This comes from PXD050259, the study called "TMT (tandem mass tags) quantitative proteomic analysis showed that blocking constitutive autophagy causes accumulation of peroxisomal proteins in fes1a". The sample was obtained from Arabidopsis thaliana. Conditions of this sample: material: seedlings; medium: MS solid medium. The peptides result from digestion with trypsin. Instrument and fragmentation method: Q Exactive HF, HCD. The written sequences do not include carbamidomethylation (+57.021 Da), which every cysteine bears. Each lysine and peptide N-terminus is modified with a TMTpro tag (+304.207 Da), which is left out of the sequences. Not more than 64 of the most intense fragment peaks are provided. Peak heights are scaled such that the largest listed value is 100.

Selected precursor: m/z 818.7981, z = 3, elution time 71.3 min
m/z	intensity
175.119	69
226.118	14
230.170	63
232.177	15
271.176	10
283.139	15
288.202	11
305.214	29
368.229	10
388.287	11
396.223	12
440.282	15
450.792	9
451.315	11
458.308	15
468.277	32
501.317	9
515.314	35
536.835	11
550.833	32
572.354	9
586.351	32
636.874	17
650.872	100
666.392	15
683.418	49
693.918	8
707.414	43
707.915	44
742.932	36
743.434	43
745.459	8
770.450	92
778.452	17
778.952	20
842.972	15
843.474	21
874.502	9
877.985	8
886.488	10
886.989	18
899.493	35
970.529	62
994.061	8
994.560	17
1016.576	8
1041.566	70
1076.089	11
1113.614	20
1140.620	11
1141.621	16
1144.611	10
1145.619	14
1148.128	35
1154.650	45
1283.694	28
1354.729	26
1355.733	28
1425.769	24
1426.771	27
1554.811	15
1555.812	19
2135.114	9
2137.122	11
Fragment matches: 175.119 = y1 | 226.118 = int PQ | 271.176 = y2-NH3 | 283.139 = int PQG | 288.202 = y2 | 305.214 = whole tag | 396.223 = int PQGI | 440.282 = a1 | 450.792 = b2²⁺ | 458.308 = y4 | 468.277 = b1 | 515.314 = b3²⁺ | 550.833 = b4²⁺ | 586.351 = b5²⁺ | 650.872 = b6²⁺ | 666.392 = y6-NH3 | 683.418 = y6 | 707.414 = b7²⁺ | 707.915 = b7²⁺ iso1 | 742.932 = b8²⁺ | 743.434 = b8²⁺ iso1 | 770.450 = y7 | 778.452 = b9²⁺ | 778.952 = b9²⁺ iso1 | 842.972 = b10²⁺ | 843.474 = b10²⁺ iso1 | 886.488 = b11²⁺ | 886.989 = b11²⁺ iso1 | 899.493 = y8 | 970.529 = y9 | 994.061 = y16²⁺ | 994.560 = y16²⁺ iso1 | 1041.566 = y10 | 1154.650 = y11 | 1283.694 = y12 | 1354.729 = y13 | 1355.733 = y13 iso1 | 1425.769 = y14 | 1426.771 = y14 iso1 | 1554.811 = y15 | 1555.812 = y15 iso1
First choice: YKEAAELAAESPQGILR (prob. 99%)
Modified residues: only the fixed ones
Chemical formula: C97[13C]14H182N24[15N]4O33
Monoisotopic mass: 2453.3775 Da
Explained intensity: 79%
Bond coverage: 14 of 16
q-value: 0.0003
Observed mass: 2453.372 Da